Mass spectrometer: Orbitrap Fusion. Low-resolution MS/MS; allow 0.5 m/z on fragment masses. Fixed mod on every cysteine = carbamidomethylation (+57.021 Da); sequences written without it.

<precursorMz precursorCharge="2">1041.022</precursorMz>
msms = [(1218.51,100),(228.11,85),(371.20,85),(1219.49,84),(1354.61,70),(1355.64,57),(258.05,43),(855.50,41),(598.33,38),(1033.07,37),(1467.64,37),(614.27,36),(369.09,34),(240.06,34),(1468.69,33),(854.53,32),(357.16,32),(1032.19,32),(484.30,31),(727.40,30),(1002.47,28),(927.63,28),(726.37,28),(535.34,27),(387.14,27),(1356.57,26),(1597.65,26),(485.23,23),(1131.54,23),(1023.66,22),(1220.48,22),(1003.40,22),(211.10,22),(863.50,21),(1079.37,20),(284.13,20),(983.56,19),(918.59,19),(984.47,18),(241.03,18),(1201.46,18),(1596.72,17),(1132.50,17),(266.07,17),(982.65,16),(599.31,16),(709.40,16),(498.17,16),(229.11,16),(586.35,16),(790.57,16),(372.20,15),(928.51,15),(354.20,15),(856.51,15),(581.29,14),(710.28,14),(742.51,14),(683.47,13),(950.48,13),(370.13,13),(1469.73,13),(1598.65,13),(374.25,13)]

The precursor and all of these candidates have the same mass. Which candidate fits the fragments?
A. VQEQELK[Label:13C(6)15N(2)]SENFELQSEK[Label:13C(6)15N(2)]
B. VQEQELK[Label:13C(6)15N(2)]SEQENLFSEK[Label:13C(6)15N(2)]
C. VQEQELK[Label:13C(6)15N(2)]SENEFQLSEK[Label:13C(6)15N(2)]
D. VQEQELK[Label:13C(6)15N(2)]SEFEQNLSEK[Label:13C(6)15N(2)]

The answer is D. Matching the b and y ions to the spectrum gives 19 for A, 18 for B, 21 for C and 23 for D.

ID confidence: firm
Identified fragments: 211.10 b2-NH3 | 228.11 b2 | 266.07 y2-H2O | 284.13 y2 | 354.20 y3-NH3 | 357.16 b3 | 371.20 y3 | 372.20 y3 isotope | 484.30 y4 | 485.23 b4 | 581.29 y5-NH3 | 586.35 a5 | 598.33 y5 | 599.31 y5 isotope | 614.27 b5 | 709.40 b6-H2O or y6-NH3 | 726.37 y6 | 727.40 b6 | 742.51 b12^2+ | 855.50 y7 | 856.51 y7 isotope | 863.50 b7 | 918.59 y15-H2O^2+ | 927.63 y15^2+ | 950.48 b8 | 982.65 y16-H2O^2+ | 1002.47 y8 | 1003.40 y8 isotope | 1032.19 parent-H2O^2+ | 1131.54 y9 | 1132.50 y9 isotope | 1201.46 y10-NH3 | 1218.51 y10 | 1219.49 y10 isotope | 1354.61 y11 | 1467.64 y12 | 1468.69 y12 isotope | 1596.72 y13 | 1597.65 b13 | 1598.65 b13 isotope